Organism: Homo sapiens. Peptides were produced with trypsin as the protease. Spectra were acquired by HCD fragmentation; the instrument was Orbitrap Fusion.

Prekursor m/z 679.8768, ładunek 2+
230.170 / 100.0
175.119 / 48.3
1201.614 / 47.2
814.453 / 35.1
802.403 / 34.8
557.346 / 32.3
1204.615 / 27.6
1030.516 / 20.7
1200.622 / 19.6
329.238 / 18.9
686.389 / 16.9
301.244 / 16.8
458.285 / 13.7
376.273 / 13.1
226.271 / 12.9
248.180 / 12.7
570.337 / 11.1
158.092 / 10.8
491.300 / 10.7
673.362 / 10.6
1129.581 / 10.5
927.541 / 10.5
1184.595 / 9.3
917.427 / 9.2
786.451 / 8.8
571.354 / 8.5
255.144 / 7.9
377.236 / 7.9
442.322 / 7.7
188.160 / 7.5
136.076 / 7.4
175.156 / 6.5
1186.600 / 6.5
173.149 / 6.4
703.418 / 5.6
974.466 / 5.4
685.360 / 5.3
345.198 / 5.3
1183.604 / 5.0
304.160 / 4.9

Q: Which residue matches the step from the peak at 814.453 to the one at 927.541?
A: Spacing 113.088 -> leucine or isoleucine (L/I), residue mass 113.084.

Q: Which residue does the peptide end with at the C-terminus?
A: R, that is, arginine.

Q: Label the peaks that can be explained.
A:
175.119  y1 +R
304.160  y2 +E
673.362  y5 +QIQ
802.403  y6 +E
917.427  y7 +D
1030.516  y8 +L
329.238  b1 +[TMT6plex]-V
442.322  b2 +L
557.346  b3 +D
686.389  b4 +E
814.453  b5 +Q
927.541  b6 +I
158.092  y1-NH3
301.244  a1
786.451  a5
230.170  whole tag

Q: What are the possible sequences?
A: [TMT6plex]-VLDEQIQER
Conf.: firm, 99%